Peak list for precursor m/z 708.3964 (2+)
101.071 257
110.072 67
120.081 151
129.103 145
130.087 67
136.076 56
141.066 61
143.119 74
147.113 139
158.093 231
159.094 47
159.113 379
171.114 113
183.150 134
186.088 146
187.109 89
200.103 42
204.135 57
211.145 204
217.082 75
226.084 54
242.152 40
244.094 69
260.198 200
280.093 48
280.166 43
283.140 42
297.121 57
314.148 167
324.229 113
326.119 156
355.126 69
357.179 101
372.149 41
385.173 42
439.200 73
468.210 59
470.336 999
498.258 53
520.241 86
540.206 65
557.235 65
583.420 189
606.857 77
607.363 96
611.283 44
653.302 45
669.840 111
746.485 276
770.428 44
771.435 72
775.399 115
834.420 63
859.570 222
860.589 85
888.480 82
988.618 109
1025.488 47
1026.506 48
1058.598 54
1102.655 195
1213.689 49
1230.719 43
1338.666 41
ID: NAQNELYIPIIK
Estimated probability: 99%
Matched intensity: 64% | Bonds covered: 9 of 11 | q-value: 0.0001
Annotation:
147.113: y1
260.198: y2
470.336: y4
583.420: y5
746.485: y6
859.570: y7
988.618: y8
1102.655: y9
1230.719: y10
186.088: b2
314.148: b3
557.235: b5
129.103: y1-H2O
130.087: y1-NH3
1213.689: y10-NH3
606.857: y10-H2O^2+
297.121: b3-NH3
540.206: b5-NH3
158.093: a2
183.150: int IP-CO
200.103: int AQ
211.145: int IP
226.084: int NE-H2O
244.094: int NE
324.229: int IPI
357.179: int NEL
520.241: int NELY
101.071: Imm-Q
136.076: Imm-Y
607.363: y10-H2O^2+ isotope

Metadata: Sample species: Saccharomyces cerevisiae. The sample: material: mitochondria; method: Orbitrap Exploris 480, DDA positive mode. For digestion, trypsin was used.